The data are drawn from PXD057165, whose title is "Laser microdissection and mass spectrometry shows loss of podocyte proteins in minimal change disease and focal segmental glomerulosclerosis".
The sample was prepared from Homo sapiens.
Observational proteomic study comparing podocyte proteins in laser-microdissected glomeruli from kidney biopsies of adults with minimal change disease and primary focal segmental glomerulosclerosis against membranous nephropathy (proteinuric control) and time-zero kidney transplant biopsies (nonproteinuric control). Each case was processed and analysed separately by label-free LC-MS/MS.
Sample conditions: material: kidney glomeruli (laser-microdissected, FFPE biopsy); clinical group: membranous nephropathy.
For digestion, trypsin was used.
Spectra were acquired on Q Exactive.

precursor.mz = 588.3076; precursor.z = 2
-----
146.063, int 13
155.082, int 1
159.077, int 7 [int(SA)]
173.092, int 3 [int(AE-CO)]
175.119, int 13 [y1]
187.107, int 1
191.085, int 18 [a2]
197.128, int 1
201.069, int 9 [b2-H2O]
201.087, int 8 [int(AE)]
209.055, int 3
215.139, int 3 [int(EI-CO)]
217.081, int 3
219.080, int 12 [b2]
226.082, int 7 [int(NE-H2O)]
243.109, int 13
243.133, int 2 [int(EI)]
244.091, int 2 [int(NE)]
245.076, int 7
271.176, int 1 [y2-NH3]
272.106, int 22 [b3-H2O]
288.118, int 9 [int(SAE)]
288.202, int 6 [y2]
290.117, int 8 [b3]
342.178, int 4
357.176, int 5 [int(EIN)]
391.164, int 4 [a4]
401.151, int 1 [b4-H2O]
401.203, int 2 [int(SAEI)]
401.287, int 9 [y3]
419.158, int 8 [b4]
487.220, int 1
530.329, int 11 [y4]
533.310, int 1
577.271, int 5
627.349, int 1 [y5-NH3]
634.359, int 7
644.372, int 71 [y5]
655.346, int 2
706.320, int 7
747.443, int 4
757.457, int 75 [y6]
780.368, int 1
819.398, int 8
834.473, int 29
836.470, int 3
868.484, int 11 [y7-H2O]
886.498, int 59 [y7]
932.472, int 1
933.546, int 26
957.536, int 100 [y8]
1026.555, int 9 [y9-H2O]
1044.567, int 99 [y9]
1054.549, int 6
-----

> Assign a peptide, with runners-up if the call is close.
{"MSAEINEIIR": "near certain, 99%"}